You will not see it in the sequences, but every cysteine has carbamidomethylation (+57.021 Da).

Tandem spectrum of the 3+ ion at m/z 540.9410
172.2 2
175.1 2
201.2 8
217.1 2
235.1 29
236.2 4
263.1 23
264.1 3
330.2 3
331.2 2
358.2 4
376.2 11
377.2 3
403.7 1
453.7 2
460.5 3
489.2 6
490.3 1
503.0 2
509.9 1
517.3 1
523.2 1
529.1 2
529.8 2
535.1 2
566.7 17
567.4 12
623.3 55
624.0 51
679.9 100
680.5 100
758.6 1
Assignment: DFLINVLEHDMFK, probability 99%
Chemical formula: C75H113N17O21S
Mass error: -0.4 ppm
Matched intensity: 56%
Bonds covered: 4 of 12
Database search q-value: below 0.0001
Measured neutral mass: 1619.801 Da
Order not shown by the fragments: D1-F2, N5-V6, L7-K13
Assigned peaks:
679.9: y11^2+
623.3: y10^2+
235.1: a2
263.1: b2
566.7: y9^2+
376.2: b3
489.2: b4
358.2: b3-H2O
377.2: b3 13C
460.5: y7^2+
535.1: prec-H2O^3+
453.7: y11^3+
490.3: b4 13C

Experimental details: Organism of origin: Eubacterium limosum. Sample conditions: strain: ATCC 8486; material: cells; medium: defined medium with 50 mM proline betaine; treatment: growth substrate proline betaine. Digest: trypsin. The data come from Orbitrap Fusion. Fragment tolerance: 0.5 m/z.